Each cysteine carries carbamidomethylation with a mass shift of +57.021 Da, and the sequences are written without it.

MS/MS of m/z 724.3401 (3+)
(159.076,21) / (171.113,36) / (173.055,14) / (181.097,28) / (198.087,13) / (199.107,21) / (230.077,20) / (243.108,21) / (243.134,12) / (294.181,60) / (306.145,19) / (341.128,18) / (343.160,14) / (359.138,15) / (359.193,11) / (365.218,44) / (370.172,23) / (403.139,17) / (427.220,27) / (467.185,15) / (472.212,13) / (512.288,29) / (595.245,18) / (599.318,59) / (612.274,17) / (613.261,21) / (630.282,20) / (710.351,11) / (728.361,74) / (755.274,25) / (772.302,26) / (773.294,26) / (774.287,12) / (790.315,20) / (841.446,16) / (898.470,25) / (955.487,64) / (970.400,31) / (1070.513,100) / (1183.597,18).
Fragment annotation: y_10+ (1070.51); y_6+ (728.36); y_9+ (955.49); y_2+ (294.18); y_5+ (599.32); y_3+ (365.22); GL internal (171.11); b_10-H2O+ (970.40); y_4+ (512.29); PT-H2O internal (181.10); PTID internal (427.22); b_8-NH3+ (773.29); b_8-H2O+ (772.30); y_8+ (898.47); b_5-H2O+ (370.17); NQ internal (243.11); PT internal (199.11); b_2+ (159.08); b_7-NH3+ (613.26); DGG internal (230.08); b_7+ (630.28); b_8+ (790.32); SFA internal (306.15); CPT-H2O internal (341.13); y_11+ (1183.60); b_7-H2O+ (612.27); NQC internal (403.14); y_7+ (841.45); CPT internal (359.14); DG internal (173.06); IDGG internal (343.16); b_3-H2O+ (198.09); LE internal (243.13); y_6-H2O+ (710.35)
Putative IDs: {"GTGTANQCPTIDGGLESFAFK": "99%"}
PTMs: only the fixed ones
Formula: C93H143N25O33S
Monoisotopic mass: 2170.0001 Da
Error: -0.7 ppm
Source protein: 33 kDa subunit of oxygen evolving system of photosystem II (LOC100811386, C6T7N2)
Protein positions: 100-120
Observed mass: 2169.998 Da
Stretches of unproven order: G1-T2, G3-Q7, P9-T10, F20-K21

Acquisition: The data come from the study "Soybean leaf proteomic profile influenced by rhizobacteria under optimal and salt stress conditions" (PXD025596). organism=Glycine max. Conditions of this sample: material: leaf; setting: growth chamber, vermiculite; time: 28 days after planting. The proteins had been digested by trypsin. Acquisition was done on Q Exactive HF.